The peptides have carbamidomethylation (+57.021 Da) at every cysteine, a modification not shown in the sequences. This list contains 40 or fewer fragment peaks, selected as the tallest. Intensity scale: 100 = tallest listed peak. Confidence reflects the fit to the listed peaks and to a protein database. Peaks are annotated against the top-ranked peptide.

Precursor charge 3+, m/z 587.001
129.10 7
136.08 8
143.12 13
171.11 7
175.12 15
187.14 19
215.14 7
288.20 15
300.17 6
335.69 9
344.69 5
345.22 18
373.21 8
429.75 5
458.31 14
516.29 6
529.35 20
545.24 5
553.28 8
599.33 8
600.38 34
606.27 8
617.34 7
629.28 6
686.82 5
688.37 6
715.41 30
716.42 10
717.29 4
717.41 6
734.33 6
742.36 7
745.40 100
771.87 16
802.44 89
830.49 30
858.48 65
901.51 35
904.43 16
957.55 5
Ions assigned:
136.08 → Imm-Y
143.12 → int GI-CO
171.11 → int GI
175.12 → y1
288.20 → y2
300.17 → b5-H2O++
335.69 → b6-H2O++
344.69 → b6++
345.22 → y3
373.21 → b7++
429.75 → b8++
458.31 → y4
516.29 → b4
529.35 → y5
599.33 → b5-H2O
600.38 → y6
617.34 → b5
688.37 → b6
715.41 → y7
717.41 → a7
745.40 → b7
802.44 → y8
830.49 → a8
858.48 → b8
901.51 → y9
957.55 → b9
Peptide: RYPVTAGIVSDAALGLR (99%)
Formula: C78H131N23O23; Theoretical neutral mass: 1757.9788 Da; Intensity explained: 82%; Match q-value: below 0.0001; Organism: Bacillus atrophaeus; Measured neutral mass: 1757.981 Da; Order not shown by the fragments: R1-V4
Probably mixed in: VGDEVEIIGLQEENSK/3 at m/z 586.96, with y5 606.27, b6 629.28, y6 734.33, b7 742.36, y8 904.43

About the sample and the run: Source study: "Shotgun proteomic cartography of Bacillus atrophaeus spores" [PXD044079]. Sample species: Bacillus atrophaeus ATCC 9372. Conditions of this sample: strain: ATCC 9372; material: spores; extract: SDS-PAGE single band, trypsin digest. Digestion of the proteins employed trypsin. The instrument used was Q Exactive HF.